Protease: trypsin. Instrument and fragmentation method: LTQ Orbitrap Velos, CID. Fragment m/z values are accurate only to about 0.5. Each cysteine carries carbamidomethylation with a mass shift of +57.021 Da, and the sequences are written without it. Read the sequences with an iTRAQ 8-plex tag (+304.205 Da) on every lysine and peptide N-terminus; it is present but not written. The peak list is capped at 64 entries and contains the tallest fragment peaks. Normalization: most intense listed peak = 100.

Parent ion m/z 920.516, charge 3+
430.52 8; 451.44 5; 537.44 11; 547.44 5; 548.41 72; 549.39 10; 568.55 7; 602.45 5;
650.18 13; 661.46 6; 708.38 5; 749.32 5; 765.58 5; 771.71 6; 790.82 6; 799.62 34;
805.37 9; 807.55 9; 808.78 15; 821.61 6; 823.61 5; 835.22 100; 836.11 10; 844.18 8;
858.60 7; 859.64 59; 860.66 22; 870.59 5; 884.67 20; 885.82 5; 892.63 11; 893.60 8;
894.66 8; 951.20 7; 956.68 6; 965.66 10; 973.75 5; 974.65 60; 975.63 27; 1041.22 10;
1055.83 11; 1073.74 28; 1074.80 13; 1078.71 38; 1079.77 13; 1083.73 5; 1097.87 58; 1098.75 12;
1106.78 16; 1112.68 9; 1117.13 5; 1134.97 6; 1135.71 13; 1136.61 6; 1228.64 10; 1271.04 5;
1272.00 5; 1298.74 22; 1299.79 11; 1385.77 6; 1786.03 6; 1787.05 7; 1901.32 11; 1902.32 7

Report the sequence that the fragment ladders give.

Precursor at m/z 920.516 and 3+, hence neutral mass 2758.526 Da.

y-ion series, C-terminus onward, starting at 19.018 (water plus a proton):
y1 451.44: +432.42 = K(+304.21)
y2 548.41: +96.97 = P
y3 661.46: +113.05 = L/I
y5 859.64: +198.18 = possibly P + T, or V + V
y6 974.65: +115.01 = D
y7 1073.74: +99.09 = V
MH+ - last y ion: 1685.79 = a gap, not read here

b ions, from the N-terminus, starting at a proton (1.007):
b ion 602.45: +601.44 = possibly C(+57.02) + H, after taking off the terminal +304.21
b ion 765.58: +163.13 = Y
b ion 894.66: +129.08 = E
b ion 965.66: +71.00 = A
b ion 1078.71: +113.05 = L/I
b ion 1135.71: +57.00 = G
b ion 1298.74: +163.03 = Y
b ion 1385.77: +87.03 = S
b ion 1786.03: +400.26 = a gap, not read here

b 1385.77 plus y 1073.74 differs from the neutral mass plus two protons by 301.03 = possibly D + W

What the steps support is [601.44 Da]YEALGYS[301.03 Da]VD[198.18 Da]LPK; they leave the rest open. Leu and Ile weigh the same, so both are written L.

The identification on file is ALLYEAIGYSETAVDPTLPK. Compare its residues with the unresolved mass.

Gap 601.44 -> [iTRAQ8plex]-ALL (601.411)
Gap 301.03 -> ETA (301.127)
Gap 198.18 -> PT (198.100)
Calculated mass 2758.525 Da; observed 2758.526 Da.

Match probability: 99%
Peaks accounted for:
430.52,y5++
451.44,y1
537.44,y7++
548.41,y2
549.39,y2 isotope
602.45,b3
650.18,b9++
661.46,y3
765.58,b4
799.62,b12-H2O++
808.78,b12++
835.22,b13-H2O++
844.18,b13++
859.64,y5
860.66,y5 isotope
884.67,b14-H2O++
894.66,b5
951.20,b15++
956.68,y6-H2O
965.66,b6
974.65,y6
975.63,y6 isotope
1041.22,b17-H2O++
1073.74,y7
1074.80,y7 isotope
1078.71,b7
1097.87,b18-H2O++
1106.78,b18++
1135.71,b8
1136.61,b8 isotope
1298.74,b9
1299.79,b9 isotope
1385.77,b10
1786.03,b14
1787.05,b14 isotope